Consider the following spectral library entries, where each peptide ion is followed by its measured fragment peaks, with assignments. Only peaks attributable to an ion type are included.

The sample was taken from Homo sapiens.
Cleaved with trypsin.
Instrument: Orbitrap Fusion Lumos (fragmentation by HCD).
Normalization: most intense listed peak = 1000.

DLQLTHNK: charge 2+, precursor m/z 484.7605
<peaks>
110.071 : 203 (imm(H))
129.102 : 57 (y1-H2O+)
201.123 : 1000 (a2+)
229.118 : 205 (b2+)
239.114 : 102 (int. TH)
261.156 : 182 (y2+)
352.198 : 64 (int. LTH)
357.177 : 129 (b3+)
361.701 : 140 (y6-H2O++)
362.193 : 190 (y6-NH3++)
398.215 : 180 (y3+)
466.241 : 57 (int. LTHN)
499.262 : 302 (y4+)
612.347 : 408 (y5+)
722.396 : 98 (y6-H2O+)
723.380 : 302 (y6-NH3+)
740.406 : 239 (y6+)
</peaks>
How sure: 0.99

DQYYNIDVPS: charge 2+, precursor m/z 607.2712
<peaks>
136.076 : 50 (imm(Y))
185.092 : 25 (y2-H2O+)
203.103 : 1000 (y2+)
227.066 : 21 (b2-NH3+)
228.134 : 26 (int. NI)
244.093 : 161 (b2+)
278.113 : 37 (int. YN)
299.139 : 17 (int. YY-CO)
302.171 : 23 (y3+)
327.134 : 19 (int. YY)
343.161 : 48 (int. NID)
391.197 : 17 (int. YNI)
407.156 : 119 (b3+)
441.177 : 44 (int. YYN)
506.224 : 46 (int. YNID)
570.219 : 29 (b4+)
667.237 : 29 (b5-NH3+)
684.262 : 38 (b5+)
780.321 : 19 (b6-NH3+)
797.347 : 53 (b6+)
</peaks>
How sure: 0.99